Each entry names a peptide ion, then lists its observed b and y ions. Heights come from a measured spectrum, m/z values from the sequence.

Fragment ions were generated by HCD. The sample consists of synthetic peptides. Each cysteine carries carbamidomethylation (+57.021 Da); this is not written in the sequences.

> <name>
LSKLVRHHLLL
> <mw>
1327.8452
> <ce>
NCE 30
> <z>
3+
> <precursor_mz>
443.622
132.102, 13% "y1+"
201.123, 10% "b2+"
245.186, 17% "y2+"
329.218, 2% "b3+"
417.769, 6% "b7++"
442.302, 1% "b4+"
444.282, 10% "y7++"
486.299, 100% "b8++"
495.329, 3% "y4+"
500.824, 5% "y8++"
542.841, 74% "b9++"
564.872, 14% "y9++"
599.383, 12% "b10++"
608.388, 40% "y10++"
788.489, 2% "y6+"
834.531, 3% "b7+"
887.557, 1% "y7+"
971.590, 2% "b8+"
1000.641, 2% "y8+"

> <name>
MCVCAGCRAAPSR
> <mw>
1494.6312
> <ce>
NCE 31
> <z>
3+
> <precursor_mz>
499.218
175.119, 4% "y1+"
292.078, 14% "b2+"
359.204, 2% "y3+"
391.147, 2% "b3+"
437.719, 8% "y8++"
473.238, 13% "y9++"
501.278, 2% "y5+"
553.253, 55% "y10++"
602.787, 100% "y11++"
682.803, 82% "y12++"

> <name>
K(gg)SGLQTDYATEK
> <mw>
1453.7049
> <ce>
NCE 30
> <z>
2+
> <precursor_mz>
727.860
147.113, 15% "y1+"
276.155, 15% "y2+"
330.177, 30% "b2+"
377.203, 30% "y3+"
387.199, 10% "b3+"
422.712, 2% "b7++"
448.240, 22% "y4+"
500.283, 27% "b4+"
504.243, 1% "b8++"
611.304, 41% "y5+"
628.341, 17% "b5+"
726.330, 21% "y6+"
729.389, 5% "b6+"
827.378, 50% "y7+"
844.416, 12% "b7+"
955.437, 50% "y8+"
1007.479, 9% "b8+"
1068.521, 18% "y9+"
1078.516, 9% "b9+"
1125.542, 100% "y10+"
1179.564, 5% "b10+"
1212.574, 55% "y11+"
1308.607, 5% "b11+"

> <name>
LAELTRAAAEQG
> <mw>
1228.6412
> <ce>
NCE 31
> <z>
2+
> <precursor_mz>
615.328
185.128, 92% "b2+"
204.098, 63% "y2+"
314.171, 54% "b3+"
333.140, 8% "y3+"
342.706, 1% "b6++"
378.224, 4% "b7++"
404.178, 8% "y4+"
413.743, 7% "b8++"
427.255, 8% "b4+"
449.261, 7% "b9++"
475.215, 2% "y5+"
513.783, 13% "b10++"
528.303, 2% "b5+"
546.252, 1% "y6+"
577.812, 2% "b11++"
684.404, 14% "b6+"
702.353, 12% "y7+"
755.441, 13% "b7+"
803.401, 38% "y8+"
826.478, 53% "b8+"
897.515, 60% "b9+"
916.485, 29% "y9+"
1026.558, 100% "b10+"
1045.527, 45% "y10+"
1116.564, 17% "y11+"

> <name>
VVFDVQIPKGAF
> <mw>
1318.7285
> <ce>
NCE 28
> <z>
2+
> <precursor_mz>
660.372
166.086, 34% "y1+"
199.144, 54% "b2+"
237.123, 8% "y2+"
294.145, 1% "y3+"
346.213, 6% "b3+"
422.240, 5% "y4+"
430.255, 3% "y8++"
461.239, 34% "b4+"
519.293, 100% "y5+"
542.313, 3% "b10++"
560.308, 11% "b5+"
577.832, 5% "b11++"
610.837, 3% "y11++"
632.377, 31% "y6+"
688.366, 13% "b6+"
760.435, 28% "y7+"
801.451, 12% "b7+"
859.504, 15% "y8+"
974.531, 19% "y9+"
1121.599, 48% "y10+"
1154.657, 5% "b11+"
1220.667, 3% "y11+"

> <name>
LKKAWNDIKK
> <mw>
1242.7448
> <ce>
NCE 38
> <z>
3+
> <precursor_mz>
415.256
147.113, 90% "y1+"
194.650, 10% "y3++"
242.186, 40% "b2+"
275.208, 100% "y2+"
314.202, 2% "b5++"
370.281, 10% "b3+"
388.292, 45% "y3+"
402.224, 2% "y6++"
428.737, 4% "b7++"
437.743, 3% "y7++"
441.318, 10% "b4+"
501.790, 7% "y8++"
503.319, 23% "y4+"
565.838, 5% "y9++"
617.362, 22% "y5+"
627.398, 4% "b5+"
741.441, 1% "b6+"
803.441, 19% "y6+"
856.468, 16% "b7+"
874.478, 38% "y7+"
1002.573, 10% "y8+"

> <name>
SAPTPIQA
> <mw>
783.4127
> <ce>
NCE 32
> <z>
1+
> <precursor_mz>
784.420
159.076, 1% "b2+"
218.114, 54% "y2+"
256.129, 4% "b3+"
331.198, 5% "y3+"
357.177, 5% "b4+"
428.250, 100% "y4+"
454.230, 3% "b5+"
529.298, 6% "y5+"
567.314, 4% "b6+"
626.351, 36% "y6+"
695.372, 2% "b7+"
697.388, 2% "y7+"

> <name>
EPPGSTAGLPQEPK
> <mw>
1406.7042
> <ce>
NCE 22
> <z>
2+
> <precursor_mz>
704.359
147.113, 1% "y1+"
227.103, 8% "b2+"
244.166, 31% "y2+"
373.208, 6% "y3+"
468.209, 2% "b5+"
591.312, 79% "y12++"
598.320, 100% "y5+"
639.838, 12% "y13++"
711.404, 10% "y6+"
768.425, 41% "y7+"
810.399, 6% "b9+"
839.462, 24% "y8+"
940.510, 23% "y9+"
1027.542, 5% "y10+"
1084.563, 6% "y11+"
1164.553, 4% "b12+"
1181.616, 25% "y12+"

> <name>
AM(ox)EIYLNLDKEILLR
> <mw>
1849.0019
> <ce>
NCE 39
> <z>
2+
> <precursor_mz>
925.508
175.119, 41% "y1+"
219.080, 81% "b2+"
288.203, 10% "y2+"
348.122, 100% "b3+"
401.287, 15% "y3+"
461.206, 15% "b4+"
500.314, 3% "y8++"
514.371, 32% "y4+"
557.335, 5% "y9++"
613.877, 4% "y10++"
624.270, 3% "b5+"
643.414, 14% "y5+"
695.409, 8% "y11++"
771.509, 88% "y6+"
886.536, 34% "y7+"
999.620, 25% "y8+"
1113.663, 62% "y9+"
1226.747, 49% "y10+"
1389.810, 64% "y11+"
1502.894, 11% "y12+"
1631.937, 9% "y13+"

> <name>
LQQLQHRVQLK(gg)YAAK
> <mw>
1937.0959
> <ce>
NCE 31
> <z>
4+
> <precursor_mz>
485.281
147.113, 67% "y1+"
218.150, 44% "y2+"
226.629, 1% "y4++"
242.150, 70% "b2+"
289.187, 27% "y3+"
370.208, 24% "b3+"
377.884, 4% "b9+++"
404.240, 3% "y6++"
443.258, 11% "y10+++"
452.250, 60% "y4+"
452.759, 9% "b7++"
483.293, 8% "b4+"
485.944, 13% "y11+++"
502.293, 9% "b8++"
523.639, 18% "y12+++"
550.646, 6% "b12+++"
566.323, 78% "b9++"
574.325, 3% "b13+++"
595.854, 39% "y9++"
598.004, 64% "b14+++"
609.011, 64% "y14+++"
622.865, 12% "b10++"
664.383, 100% "y10++"
694.388, 21% "y5+"
728.413, 65% "y11++"
743.934, 8% "b11++"
784.955, 44% "y12++"
807.472, 10% "y6+"
848.984, 6% "y13++"
935.531, 3% "y7+"
1003.580, 5% "b8+"
1034.599, 5% "y8+"
1131.638, 3% "b9+"

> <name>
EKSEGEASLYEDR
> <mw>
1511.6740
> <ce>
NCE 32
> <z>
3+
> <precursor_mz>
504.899
175.119, 13% "y1+"
258.145, 2% "b2+"
290.146, 19% "y2+"
291.630, 7% "y4++"
345.177, 2% "b3+"
348.172, 2% "y5++"
419.188, 32% "y3+"
531.241, 2% "b5+"
582.252, 100% "y4+"
660.284, 5% "b6+"
695.336, 24% "y5+"
731.321, 4% "b7+"
782.368, 22% "y6+"
818.353, 8% "b8+"
853.405, 3% "y7+"
931.437, 2% "b9+"

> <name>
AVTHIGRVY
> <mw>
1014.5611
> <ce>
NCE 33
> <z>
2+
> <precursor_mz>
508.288
171.113, 24% "b2+"
182.081, 8% "y1+"
272.160, 4% "b3+"
281.150, 3% "y2+"
368.217, 13% "b7++"
372.711, 69% "y6++"
409.219, 15% "b4+"
417.751, 5% "b8++"
423.235, 58% "y7++"
472.769, 7% "y8++"
494.272, 73% "y4+"
522.303, 6% "b5+"
579.325, 1% "b6+"
607.356, 100% "y5+"
735.426, 2% "b7+"
744.415, 49% "y6+"
845.463, 59% "y7+"

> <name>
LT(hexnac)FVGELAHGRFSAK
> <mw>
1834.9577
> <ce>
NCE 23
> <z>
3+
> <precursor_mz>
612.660
418.218, 2% "b2+"
452.250, 3% "y4+"
493.780, 2% "y9++"
586.812, 32% "y11++"
636.346, 25% "y12++"
665.373, 7% "y6+"
709.881, 100% "y13++"
802.432, 11% "y7+"
873.469, 7% "y8+"
986.553, 7% "y9+"
1172.617, 8% "y11+"